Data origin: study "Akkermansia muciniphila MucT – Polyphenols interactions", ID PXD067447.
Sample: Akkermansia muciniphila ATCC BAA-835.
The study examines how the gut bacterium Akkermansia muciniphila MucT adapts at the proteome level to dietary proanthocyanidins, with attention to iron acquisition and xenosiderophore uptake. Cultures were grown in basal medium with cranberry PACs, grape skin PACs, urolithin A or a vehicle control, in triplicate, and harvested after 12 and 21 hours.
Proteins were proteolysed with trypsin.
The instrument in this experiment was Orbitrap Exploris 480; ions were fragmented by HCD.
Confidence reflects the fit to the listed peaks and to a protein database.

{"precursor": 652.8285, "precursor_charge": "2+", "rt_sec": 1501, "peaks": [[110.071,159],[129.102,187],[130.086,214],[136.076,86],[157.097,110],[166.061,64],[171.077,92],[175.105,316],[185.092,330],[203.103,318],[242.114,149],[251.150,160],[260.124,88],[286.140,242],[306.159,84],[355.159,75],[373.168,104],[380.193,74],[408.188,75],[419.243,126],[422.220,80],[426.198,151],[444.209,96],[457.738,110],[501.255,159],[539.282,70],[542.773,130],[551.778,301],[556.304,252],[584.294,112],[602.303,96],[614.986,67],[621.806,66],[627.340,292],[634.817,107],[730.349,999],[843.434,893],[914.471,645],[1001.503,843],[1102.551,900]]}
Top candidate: TTTSALCAHLMR (99%)
Modifications: none | Chemical formula: C53H93N17O17S2 | Error: +3.7 ppm | Intensity explained: 84% | Cleavages seen: 10 of 11 | Residues whose order the peaks leave open: M11-R12
Marked peaks:
110.071: H immonium
175.105: a2
185.092: b2-H2O
203.103: b2
242.114: TSA-H2O internal
251.150: HL internal
260.124: TSA internal
286.140: b3-H2O
306.159: y2
373.168: b4-H2O
419.243: y3
422.220: y7^2
444.209: b5-H2O
457.738: y8^2
501.255: y9^2
539.282: y4-NH3
542.773: y10-H2O^2
551.778: y10^2
556.304: y4
602.303: y11^2
627.340: y5
730.349: y6
843.434: y7
914.471: y8
1001.503: y9
1102.551: y10